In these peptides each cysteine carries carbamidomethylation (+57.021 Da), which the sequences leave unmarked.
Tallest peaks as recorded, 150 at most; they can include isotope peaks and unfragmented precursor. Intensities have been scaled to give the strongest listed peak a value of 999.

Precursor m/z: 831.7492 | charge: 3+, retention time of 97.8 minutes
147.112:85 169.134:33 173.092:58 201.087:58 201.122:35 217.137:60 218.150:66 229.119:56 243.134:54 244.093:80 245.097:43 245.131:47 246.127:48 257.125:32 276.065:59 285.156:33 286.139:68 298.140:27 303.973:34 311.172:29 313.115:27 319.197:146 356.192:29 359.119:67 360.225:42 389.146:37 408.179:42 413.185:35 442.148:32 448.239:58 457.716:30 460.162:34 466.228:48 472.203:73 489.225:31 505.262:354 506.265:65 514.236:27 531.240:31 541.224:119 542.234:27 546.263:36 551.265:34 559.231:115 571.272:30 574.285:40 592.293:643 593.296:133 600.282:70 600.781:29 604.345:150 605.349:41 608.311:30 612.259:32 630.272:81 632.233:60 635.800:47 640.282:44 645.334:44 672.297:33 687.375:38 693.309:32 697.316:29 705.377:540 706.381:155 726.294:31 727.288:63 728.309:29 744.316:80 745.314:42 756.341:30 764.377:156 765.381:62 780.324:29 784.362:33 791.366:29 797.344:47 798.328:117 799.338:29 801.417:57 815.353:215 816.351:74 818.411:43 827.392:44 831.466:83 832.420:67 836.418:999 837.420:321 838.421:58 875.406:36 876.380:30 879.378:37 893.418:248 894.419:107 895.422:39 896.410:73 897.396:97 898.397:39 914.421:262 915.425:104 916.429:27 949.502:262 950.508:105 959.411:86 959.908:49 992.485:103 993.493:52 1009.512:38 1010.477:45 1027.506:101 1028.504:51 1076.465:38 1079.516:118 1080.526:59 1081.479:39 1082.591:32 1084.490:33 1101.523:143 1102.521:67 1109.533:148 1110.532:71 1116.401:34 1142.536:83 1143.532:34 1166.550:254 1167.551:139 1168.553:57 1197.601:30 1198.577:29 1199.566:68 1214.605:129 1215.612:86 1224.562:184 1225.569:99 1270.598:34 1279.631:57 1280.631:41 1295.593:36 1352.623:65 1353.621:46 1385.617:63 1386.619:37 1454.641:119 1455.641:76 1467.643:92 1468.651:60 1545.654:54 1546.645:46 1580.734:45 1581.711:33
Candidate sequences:
  LEVGM[Oxidation]VGVNEGLISSVECPFGGVK	very strong
Formula: C108H177N27O36S2
Calculated mass: 2492.2291 Da
Intensity explained: 20%
Backbone bonds with an ion: 14 of 23
Precursor neutral mass: 2492.226 Da
Order not fixed by the main ion series: L1-E2, V3-M5, G7-V8, N9-G11, P19-F20, G21-V23
Assigned peaks:
ion	m/z
y1+	147.112
y4+	360.225
y6+	604.345
y7+	764.377
y8+	893.418
y9+	992.485
y10+	1079.516
y11+	1166.550
y12+	1279.631
b2+	243.134
b5+	546.263
b6+	645.334
b8+	801.417
b11+	1101.523
b12+	1214.605
y8-H2O+	875.406
b11-NH3+	1084.490
y6+ 13C	605.349
y7+ 13C	765.381
y8+ 13C	894.419
y8+ 13C2	895.422
y9+ 13C	993.493
y10+ 13C	1080.526
b11+ 13C	1102.521
y11+ 13C	1167.551
y11+ 13C2	1168.553
b12+ 13C	1215.612
y12+ 13C	1280.631
Probably co-isolated: AEGSDVANAVLDGADCIMLSGETAK, charge 3, m/z 832.05; its peaks: b2+ 201.087, y2+ 218.150, y3+ 319.197, y4+ 448.239, y5+ 505.262, b6+ 559.231, y6+ 592.293, b7+ 630.272, y7+ 705.377, b8+ 744.316, b9+ 815.353, y8+ 836.418, b10+ 914.421, y9+ 949.502, b11+ 1027.506, y10+ 1109.533, b12+ 1142.536, y11+ 1224.562, b14+ 1270.598, y12+ 1295.593, y13+ 1352.623, b15+ 1385.617, y14+ 1467.643, b16+ 1545.654, y15+ 1580.734

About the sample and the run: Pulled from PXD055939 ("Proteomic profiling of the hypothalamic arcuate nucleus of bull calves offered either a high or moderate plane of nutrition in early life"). Sample: Bos taurus. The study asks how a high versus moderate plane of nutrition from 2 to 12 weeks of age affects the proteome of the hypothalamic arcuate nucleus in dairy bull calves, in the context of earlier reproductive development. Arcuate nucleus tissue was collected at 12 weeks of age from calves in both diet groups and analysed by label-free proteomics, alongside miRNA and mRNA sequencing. Sample conditions: material: hypothalamic arcuate nucleus. The protease here was trypsin. The mass spectrometer used was Q Exactive HF, with HCD as the fragmentation method.